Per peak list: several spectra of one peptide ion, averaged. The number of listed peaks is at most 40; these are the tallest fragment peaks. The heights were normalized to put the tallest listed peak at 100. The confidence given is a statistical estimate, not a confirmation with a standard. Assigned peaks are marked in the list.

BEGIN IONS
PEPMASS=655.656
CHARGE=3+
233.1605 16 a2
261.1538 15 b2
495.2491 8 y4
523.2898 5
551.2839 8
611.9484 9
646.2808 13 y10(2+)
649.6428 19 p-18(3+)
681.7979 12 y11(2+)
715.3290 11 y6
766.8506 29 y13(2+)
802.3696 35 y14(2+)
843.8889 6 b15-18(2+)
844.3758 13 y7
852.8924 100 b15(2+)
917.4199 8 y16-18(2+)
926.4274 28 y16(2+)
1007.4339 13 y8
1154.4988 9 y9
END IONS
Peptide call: LFTAGIAHFYEGYYANK
Conf.: 0.99
Also possible: none
Modified residues: none | Stretches of unproven order: G5-I6, G12-Y13, Y14-A15, N16-K17

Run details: The biological material was derived from Zea mays. Fragmentation | CID.